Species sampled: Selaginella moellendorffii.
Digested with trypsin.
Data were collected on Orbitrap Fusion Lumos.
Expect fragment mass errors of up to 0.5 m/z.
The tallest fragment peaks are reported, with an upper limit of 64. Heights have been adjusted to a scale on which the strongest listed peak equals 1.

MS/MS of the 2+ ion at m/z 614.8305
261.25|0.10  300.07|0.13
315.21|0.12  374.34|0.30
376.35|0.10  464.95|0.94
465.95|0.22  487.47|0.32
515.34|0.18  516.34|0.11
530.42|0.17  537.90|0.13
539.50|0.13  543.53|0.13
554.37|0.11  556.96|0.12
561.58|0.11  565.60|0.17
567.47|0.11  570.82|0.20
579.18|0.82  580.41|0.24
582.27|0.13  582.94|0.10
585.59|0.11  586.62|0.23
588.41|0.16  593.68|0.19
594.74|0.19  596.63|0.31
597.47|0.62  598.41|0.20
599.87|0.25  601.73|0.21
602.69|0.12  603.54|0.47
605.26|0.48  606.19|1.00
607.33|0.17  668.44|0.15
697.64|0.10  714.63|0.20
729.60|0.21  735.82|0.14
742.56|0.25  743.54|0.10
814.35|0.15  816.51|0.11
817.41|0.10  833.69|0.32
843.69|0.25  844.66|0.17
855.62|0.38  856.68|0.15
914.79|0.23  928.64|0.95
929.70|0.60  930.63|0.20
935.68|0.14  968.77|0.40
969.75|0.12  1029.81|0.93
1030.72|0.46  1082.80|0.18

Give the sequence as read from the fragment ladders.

The precursor is at m/z 614.8305, its charge is 2+, and its neutral mass is 1227.646 Da.

y series, reading in from the C-terminus, initial value water plus a proton (19.018):
y2 261.25: +242.23 = a gap that may be E + L/I, or K/Q + N (this step gives no order)
y3 374.34: +113.09 = L/I
y4 487.47: +113.13 = L/I
y5 586.62: +99.15 = V
y6 714.63: +128.01 = K/Q
y7 843.69: +129.06 = E
y8 914.79: +71.10 = A
y9 1029.81: +115.02 = D
Last y ion to MH+: 198.84 = a gap that may be A + K/Q (this step gives no order)

For the b series, read from the N-terminus and start from a proton (1.007):
b? 315.21: +314.20 = a gap that may be K/Q + W (this step gives no order)
b? 515.34: +200.13 = a gap that may be A + E, or C + P, or L/I + S, or T + V (this step gives no order)
b? 742.56: +227.22 = a gap that may be A + R, or K/Q + V, or L/I + N (this step gives no order)
b? 855.62: +113.06 = L/I
b? 968.77: +113.15 = L/I
b? 1082.80: +114.03 = N
Gap between the last b ion and the whole peptide (MH+, less water): 127.84 = K/Q

These singly charged ions give only part of the sequence: <198.84>DAE(K/Q)VLLN(K/Q). Any L could be I.

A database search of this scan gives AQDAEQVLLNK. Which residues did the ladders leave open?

Gap 198.84 -> AQ (199.096)
Total: 1227.646 Da calculated, 1227.646 Da from the precursor.

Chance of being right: 99%
Matched peaks: 261.25 -> y2; 315.21 -> b3; 374.34 -> y3; 487.47 -> y4; 515.34 -> b5; 586.62 -> y5; 606.19 -> parent-H2O(2+); 697.64 -> y6-NH3; 714.63 -> y6; 742.56 -> b7; 743.54 -> b7 13C; 843.69 -> y7; 844.66 -> y7 13C; 855.62 -> b8; 856.68 -> b8 13C; 914.79 -> y8; 968.77 -> b9; 969.75 -> b9 13C; 1029.81 -> y9; 1030.72 -> y9 13C; 1082.80 -> b10